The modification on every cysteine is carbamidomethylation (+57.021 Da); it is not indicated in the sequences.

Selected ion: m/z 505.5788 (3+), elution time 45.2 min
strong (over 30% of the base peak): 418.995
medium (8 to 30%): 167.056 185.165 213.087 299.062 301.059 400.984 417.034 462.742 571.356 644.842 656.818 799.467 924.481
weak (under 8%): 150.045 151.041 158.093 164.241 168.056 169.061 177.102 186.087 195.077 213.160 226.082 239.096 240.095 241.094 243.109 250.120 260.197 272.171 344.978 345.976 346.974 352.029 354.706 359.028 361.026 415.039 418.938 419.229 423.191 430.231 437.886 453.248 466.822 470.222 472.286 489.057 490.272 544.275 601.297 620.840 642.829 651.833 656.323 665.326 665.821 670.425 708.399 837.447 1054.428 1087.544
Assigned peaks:
  158.093 a2
  169.061 b2-NH3
  186.087 b2
  260.197 y2
  354.706 y5++
  419.229 y6++
  462.742 y7++
  544.275 y8++
  601.297 y9++
  656.323 y10-H2O++
  656.818 y10-NH3++
  665.326 y10++
  708.399 y5
  837.447 y6
  924.481 y7
  1087.544 y8
Candidate sequences:
1) ANQNYSEYRELK: 99%
Modified residues: none | Share of listed intensity explained: 20% | Cleavages seen: 7 of 11 | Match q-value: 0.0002 | Source protein: Superoxide dismutase [Fe] (sodB, O67470) | Protein positions: 58-69 | Taxon: Aquifex aeolicus | Order taken from the database: A1-N2, Y8-E10, L11-K12

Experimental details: Derived from Aquifex aeolicus. Sample conditions: strain: VF5; material: cells; medium: SME mineral medium with H2/CO2 and thiosulfate; time: late exponential phase; extract: soluble fraction. Protease used: trypsin. Data were collected with HCD fragmentation on Q Exactive.